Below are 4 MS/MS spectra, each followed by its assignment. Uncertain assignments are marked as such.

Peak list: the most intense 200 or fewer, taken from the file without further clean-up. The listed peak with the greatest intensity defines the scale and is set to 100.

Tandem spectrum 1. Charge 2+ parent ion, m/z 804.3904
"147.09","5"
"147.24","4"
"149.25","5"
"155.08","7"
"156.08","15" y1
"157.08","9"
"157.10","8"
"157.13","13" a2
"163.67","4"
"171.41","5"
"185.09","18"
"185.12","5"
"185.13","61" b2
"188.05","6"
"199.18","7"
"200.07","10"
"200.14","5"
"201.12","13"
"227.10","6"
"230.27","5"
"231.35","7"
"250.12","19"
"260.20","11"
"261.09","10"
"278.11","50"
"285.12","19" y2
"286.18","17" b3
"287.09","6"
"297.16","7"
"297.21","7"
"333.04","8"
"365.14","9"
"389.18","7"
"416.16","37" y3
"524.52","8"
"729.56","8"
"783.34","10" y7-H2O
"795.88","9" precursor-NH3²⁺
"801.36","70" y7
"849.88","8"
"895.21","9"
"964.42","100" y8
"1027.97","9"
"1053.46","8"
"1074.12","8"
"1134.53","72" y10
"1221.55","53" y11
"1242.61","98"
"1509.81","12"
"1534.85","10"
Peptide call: IATTSGLYGTNLMEH
Confidence: very strong, 99%
Not ruled out: nothing close
Formula: C69H110N18O24S | Precursor error: +0.1 ppm | Explained intensity: 52% | Species: Mus musculus

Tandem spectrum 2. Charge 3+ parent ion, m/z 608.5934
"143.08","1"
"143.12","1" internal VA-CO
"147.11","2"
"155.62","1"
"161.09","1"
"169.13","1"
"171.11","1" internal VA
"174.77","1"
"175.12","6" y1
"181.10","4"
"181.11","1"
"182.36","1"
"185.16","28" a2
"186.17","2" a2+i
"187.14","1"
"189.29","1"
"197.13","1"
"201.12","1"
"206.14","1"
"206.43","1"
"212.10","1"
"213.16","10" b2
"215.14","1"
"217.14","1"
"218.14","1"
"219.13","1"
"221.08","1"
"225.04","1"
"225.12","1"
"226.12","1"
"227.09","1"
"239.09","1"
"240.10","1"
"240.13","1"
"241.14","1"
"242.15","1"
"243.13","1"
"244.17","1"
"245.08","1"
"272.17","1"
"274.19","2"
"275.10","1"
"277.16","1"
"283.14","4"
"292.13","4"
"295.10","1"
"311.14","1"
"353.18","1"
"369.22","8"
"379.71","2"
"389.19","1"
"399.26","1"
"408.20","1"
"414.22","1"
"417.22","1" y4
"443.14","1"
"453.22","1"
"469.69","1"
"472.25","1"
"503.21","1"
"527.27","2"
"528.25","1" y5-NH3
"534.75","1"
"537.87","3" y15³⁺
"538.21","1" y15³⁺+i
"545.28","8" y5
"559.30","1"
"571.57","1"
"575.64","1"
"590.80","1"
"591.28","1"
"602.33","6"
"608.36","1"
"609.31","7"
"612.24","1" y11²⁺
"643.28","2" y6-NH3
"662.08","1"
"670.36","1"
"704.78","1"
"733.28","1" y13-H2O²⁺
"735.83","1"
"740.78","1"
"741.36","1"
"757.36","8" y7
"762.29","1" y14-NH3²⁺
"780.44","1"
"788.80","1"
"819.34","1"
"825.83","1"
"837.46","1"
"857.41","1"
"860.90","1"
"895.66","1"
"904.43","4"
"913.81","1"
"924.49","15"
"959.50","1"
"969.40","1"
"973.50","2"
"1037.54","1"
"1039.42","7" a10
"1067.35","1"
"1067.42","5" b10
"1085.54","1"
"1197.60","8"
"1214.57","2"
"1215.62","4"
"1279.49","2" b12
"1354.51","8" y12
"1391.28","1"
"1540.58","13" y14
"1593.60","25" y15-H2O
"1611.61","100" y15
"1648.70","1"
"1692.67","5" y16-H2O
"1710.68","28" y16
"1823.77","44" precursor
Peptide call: LVAGEMGQNEPDQGGQR with a calcium ion in place of two protons (+37.947 Da) (unlocalised)
Confidence: strong, 90%
Not ruled out: nothing close
Species: Mus musculus

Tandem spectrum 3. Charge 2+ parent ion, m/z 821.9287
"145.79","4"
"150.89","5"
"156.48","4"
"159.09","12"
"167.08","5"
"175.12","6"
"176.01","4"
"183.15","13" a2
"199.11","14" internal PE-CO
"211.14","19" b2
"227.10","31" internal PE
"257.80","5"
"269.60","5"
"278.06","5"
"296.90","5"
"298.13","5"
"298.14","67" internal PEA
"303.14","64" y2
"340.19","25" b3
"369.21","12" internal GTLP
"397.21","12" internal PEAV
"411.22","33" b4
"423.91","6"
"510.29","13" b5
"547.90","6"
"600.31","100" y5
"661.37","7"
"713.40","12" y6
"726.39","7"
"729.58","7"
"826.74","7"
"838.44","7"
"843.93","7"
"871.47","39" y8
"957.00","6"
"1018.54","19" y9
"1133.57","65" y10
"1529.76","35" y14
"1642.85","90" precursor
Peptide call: LPEAVDFGTLPSLHF
Confidence: very strong, 99%
Not ruled out: nothing close
Formula: C78H115N17O22 | Precursor error: +1.6 ppm | Explained intensity: 84% | Species: Mus musculus

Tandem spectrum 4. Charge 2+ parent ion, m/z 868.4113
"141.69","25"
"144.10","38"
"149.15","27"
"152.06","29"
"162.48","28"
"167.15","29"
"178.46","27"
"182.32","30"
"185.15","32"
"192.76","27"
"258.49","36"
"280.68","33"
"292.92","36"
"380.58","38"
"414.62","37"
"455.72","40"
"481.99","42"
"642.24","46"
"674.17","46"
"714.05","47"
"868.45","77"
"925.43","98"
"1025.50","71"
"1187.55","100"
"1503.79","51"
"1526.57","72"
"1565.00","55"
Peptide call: no reliable match

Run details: Taxonomy: Mus musculus. Digested with trypsin. The instrument in this experiment was Q Exactive HF. Where isotope peaks gave a fragment's charge, it was converted to its singly charged m/z.